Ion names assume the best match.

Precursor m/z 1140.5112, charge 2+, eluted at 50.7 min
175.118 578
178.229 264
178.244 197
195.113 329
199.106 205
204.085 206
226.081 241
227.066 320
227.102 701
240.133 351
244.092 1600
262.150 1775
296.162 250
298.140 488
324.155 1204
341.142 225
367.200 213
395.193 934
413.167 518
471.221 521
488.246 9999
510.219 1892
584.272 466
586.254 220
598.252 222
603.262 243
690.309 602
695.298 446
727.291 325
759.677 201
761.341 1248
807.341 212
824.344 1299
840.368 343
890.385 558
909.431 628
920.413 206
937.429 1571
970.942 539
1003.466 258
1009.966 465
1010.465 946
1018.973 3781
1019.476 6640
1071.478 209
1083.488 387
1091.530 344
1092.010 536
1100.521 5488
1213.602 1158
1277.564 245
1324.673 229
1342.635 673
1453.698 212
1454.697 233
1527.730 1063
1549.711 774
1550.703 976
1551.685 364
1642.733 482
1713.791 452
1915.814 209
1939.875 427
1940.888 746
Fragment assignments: y1 175.118 | y2 262.150 | y4 488.246 | y5 603.262 | y6 690.309 | y7 761.341 | y8 890.385 | y9 1003.466 | y10 1100.521 | y11 1213.602 | y12 1342.635 | y14 1527.730 | y15 1642.733 | y16 1713.791 | y18 1939.875 | y19^2 1018.973 | b2 244.092 | b3 341.142 | b12 1277.564 | y4-NH3 471.221 | y5-NH3 586.254 | y10-NH3 1083.488 | y13-NH3 1453.698 | y19-H2O^2 1009.966 | y19-NH3^2 1010.465 | b2-H2O 226.081 | b2-NH3 227.066 | int PP 195.113 | int PE-CO 199.106 | int PE 227.102 | int PEA 298.140 | int PPE 324.155 | int PPEA 395.193 | int PEAD 413.167 | int PPEAD 510.219 | y19^2 isotope 1019.476 | y13-NH3 isotope 1454.697 | y18 isotope 1940.888
Proposed peptide: DQPPEADGQELPLEASDPESR (confidence 90%)
PTMs: none; Mass error: -4.9 ppm; Matched intensity: 81%; Bond coverage: 16 of 20; Order not fixed by the main ion series: D1-Q2, P4-E5, G8-Q9, P18-E19

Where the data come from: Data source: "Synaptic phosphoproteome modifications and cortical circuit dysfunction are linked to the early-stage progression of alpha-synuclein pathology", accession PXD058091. The sample was sourced from Mus musculus. Digested with trypsin. Instrument: Orbitrap Fusion Lumos; fragmentation: HCD.